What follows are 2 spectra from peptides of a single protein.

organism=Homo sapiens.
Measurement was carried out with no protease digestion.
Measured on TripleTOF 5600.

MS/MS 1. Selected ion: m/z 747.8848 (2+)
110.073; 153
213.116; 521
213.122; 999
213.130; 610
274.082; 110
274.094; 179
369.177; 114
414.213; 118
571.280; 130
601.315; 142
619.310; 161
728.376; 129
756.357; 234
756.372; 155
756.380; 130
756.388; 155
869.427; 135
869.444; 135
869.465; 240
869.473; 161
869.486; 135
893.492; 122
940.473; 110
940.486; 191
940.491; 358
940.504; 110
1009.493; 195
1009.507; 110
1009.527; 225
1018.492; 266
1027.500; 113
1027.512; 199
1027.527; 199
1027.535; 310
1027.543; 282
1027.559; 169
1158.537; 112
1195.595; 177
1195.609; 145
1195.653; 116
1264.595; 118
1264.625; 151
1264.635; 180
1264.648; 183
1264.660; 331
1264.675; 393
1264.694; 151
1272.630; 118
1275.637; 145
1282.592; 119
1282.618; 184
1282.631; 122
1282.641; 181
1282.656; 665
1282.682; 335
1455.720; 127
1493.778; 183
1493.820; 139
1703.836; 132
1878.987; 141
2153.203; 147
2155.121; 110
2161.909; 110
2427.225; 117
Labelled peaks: 213.122 y2+, 619.310 b5+, 756.372 b6+, 869.444 b7+, 940.491 b8+, 1027.527 b9+, 1195.609 b11+, 1282.641 b12+, 1009.507 b9-H2O+, 1264.635 b12-H2O+, 728.376 a6+, 414.213 internal IYH, 110.073 immonium H
Plausible peptides: {"VDQIYHLASPASPP": "99%"}

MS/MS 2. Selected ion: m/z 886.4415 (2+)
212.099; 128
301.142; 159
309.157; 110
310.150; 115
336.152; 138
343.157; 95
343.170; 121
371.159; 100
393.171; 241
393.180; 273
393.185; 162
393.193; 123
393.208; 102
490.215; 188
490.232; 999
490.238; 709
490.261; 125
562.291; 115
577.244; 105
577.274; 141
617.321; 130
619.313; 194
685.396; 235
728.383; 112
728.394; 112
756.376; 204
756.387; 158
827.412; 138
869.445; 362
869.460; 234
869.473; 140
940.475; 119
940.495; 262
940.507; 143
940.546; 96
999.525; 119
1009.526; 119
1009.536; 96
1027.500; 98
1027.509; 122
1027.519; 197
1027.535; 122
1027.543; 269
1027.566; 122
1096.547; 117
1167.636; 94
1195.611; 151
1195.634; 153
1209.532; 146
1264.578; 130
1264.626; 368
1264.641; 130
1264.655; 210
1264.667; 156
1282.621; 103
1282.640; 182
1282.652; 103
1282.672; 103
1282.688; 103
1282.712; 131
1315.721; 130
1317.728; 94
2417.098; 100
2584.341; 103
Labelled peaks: 393.180 y3+, 490.232 y4+, 577.274 y11++, 343.157 b3+, 619.313 b5+, 756.376 b6+, 869.445 b7+, 940.495 b8+, 1027.519 b9+, 1195.611 b11+, 1282.640 b12+, 1009.526 b9-H2O+, 1264.626 b12-H2O+, 999.525 a9+, 309.157 internal PPN
Plausible peptides: {"VDQIYHLASPASPPNY": "99%"}

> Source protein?
UDP-glucuronic acid decarboxylase 1 (UXS1, Q8NBZ7).

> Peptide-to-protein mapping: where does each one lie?
VDQIYHLASPASPP (153-166), VDQIYHLASPASPPNY (153-168).

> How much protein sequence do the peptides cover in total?
16 of 420 residues, which is 4%.